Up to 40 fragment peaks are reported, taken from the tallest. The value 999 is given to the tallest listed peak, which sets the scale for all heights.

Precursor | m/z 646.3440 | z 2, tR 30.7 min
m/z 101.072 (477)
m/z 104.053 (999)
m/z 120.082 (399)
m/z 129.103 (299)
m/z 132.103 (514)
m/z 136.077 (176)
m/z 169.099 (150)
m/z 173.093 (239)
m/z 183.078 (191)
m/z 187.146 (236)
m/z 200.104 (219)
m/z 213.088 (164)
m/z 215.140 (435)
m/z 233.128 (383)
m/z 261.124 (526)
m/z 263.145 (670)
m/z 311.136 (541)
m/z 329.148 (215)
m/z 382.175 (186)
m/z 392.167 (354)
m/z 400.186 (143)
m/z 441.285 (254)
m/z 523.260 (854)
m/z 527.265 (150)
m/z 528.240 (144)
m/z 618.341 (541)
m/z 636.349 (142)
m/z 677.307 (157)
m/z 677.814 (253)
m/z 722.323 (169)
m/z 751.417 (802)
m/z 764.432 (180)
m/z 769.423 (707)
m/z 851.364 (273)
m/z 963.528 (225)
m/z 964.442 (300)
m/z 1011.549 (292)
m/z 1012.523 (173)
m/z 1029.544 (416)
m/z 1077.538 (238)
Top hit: EAQAQKIPYML - firm, 99%
Mods: none
Elemental formula: C58H94N14O17S
Mass error: +7.1 ppm
Explained intensity: 73%
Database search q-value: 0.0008
Observed mass: 1290.673 Da
Termini: one end was not made by the enzyme
Ions assigned: {"132.103": "y1", "263.145": "y2", "523.260": "y4", "636.349": "y5", "764.432": "y6", "963.528": "y8", "329.148": "b3", "400.186": "b4", "528.240": "b5", "769.423": "b7", "1029.544": "b9", "183.078": "b2-H2O", "311.136": "b3-H2O", "382.175": "b4-H2O", "751.417": "b7-H2O", "1011.549": "b9-H2O", "1012.523": "b9-NH3", "173.093": "a2", "200.104": "int. AQ", "233.128": "int. PY-CO", "261.124": "int. PY", "392.167": "int. PYM", "441.285": "int. AQKI", "101.072": "imm(Q)", "104.053": "imm(M)", "136.077": "imm(Y)"}

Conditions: The biological material was derived from Desulfofundulus sp. TPOSR. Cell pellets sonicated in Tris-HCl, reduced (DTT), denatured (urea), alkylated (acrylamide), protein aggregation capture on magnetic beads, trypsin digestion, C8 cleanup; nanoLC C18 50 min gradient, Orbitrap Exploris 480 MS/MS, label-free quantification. Experimental condition: strain: TPOSR (DSM 110707); genome: GCF_011393055.1; material: cells; treatment: methanol (20 mM) as electron donor; time: mid-exponential phase. Proteolytic enzyme: trypsin. Fragmentation: HCD; instrument: Orbitrap Exploris 480.